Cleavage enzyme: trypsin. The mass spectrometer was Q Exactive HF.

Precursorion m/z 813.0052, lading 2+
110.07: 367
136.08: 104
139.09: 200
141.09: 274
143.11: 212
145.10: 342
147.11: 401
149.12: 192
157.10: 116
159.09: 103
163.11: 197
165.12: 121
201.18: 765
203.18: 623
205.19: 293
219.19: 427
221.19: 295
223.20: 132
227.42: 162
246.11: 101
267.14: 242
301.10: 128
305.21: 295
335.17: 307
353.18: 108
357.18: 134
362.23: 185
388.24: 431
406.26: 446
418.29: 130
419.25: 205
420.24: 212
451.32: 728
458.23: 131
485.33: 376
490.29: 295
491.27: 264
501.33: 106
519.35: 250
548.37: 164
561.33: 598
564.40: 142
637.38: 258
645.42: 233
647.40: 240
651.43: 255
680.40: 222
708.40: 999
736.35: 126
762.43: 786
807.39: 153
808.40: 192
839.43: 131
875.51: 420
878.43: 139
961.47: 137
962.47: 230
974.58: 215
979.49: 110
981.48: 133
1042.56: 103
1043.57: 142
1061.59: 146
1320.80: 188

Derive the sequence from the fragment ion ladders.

The neutral mass calculated from the precursor m/z 813.0052 and charge 2+ is 1623.996 Da.

Starting from water plus a proton (19.018), the y series reads from the C-terminus:
y1 451.32: +432.30 = K(+304.21)
y2 564.40: +113.08 = L/I
y3 651.43: +87.03 = S
Last y ion to MH+: 973.57 = residues left unassigned

Reading from the N-terminal end, the b series starts at a proton (1.007):
b1 406.26: +405.25 = T with the terminal +304.21
b2 519.35: +113.09 = L/I
b3 647.40: +128.05 = Q
b4 762.43: +115.03 = D
b5 875.51: +113.08 = L/I
b6 974.58: +99.07 = V
b7 1061.59: +87.01 = S
From the last b ion up to MH+ less water: 545.40 = maybe K(+304.21) + L/I; order not shown

The matching peptide is [iTRAQ8plex]-TIQDLVSLK[iTRAQ8plex]; 1624.002 Da is its calculated mass. Caveat: nothing in these steps tells L from I.

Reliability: secure, 99%
Fragment ions: 305.21 [intact tag]; 357.18 [internal-IQD]; 406.26 [b1]; 451.32 [y1]; 501.33 [b2-H2O]; 519.35 [b2]; 564.40 [y2]; 647.40 [b3]; 651.43 [y3]; 762.43 [b4]; 875.51 [b5]; 974.58 [b6]; 1061.59 [b7]